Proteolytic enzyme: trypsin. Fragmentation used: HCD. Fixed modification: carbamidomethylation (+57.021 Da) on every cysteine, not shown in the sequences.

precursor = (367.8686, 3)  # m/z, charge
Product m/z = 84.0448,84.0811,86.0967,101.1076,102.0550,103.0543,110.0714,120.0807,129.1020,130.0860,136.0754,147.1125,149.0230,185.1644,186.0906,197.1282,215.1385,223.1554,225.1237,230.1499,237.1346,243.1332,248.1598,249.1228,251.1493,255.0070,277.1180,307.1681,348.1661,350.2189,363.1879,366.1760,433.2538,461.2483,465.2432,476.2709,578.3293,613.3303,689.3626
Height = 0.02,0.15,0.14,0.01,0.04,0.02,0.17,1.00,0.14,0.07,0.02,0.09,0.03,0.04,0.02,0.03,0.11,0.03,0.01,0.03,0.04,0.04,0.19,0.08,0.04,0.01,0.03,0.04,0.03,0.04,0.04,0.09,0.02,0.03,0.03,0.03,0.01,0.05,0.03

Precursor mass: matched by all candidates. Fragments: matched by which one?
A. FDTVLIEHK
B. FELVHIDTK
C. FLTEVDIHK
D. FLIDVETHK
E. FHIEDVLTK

FELVHIDTK, labeled B. Count the b and y ions that match: 1 for A, 7 for B, 1 for C, 3 for D and 2 for E.

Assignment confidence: very high
Explained peaks:
| m/z | ion |
|---|---|
| 120.08 | immonium F |
| 248.16 | y2 |
| 110.07 | immonium H |
| 84.08 | immonium K-NH3 |
| 86.10 | immonium L/I |
| 129.10 | y1-H2O |
| 215.14 | int EL-CO |
| 147.11 | y1 |
| 366.18 | int HID |
| 249.12 | a2 |
| 130.09 | y1-NH3 |
| 613.33 | y5 |
| 102.06 | immonium E |
| 307.17 | y5 2+ |
| 251.15 | int HI |
| 350.22 | int LVH |
| 243.13 | int EL |
| 237.13 | int VH |
| 363.19 | y3 |
| 223.16 | int HI-CO |
| 465.24 | int VHID |
| 476.27 | y4 |
| 277.12 | b2 |
| 230.15 | y2-H2O |
| 84.04 | immonium E-H2O |
| 101.11 | immonium K |
| 225.12 | int EL-H2O |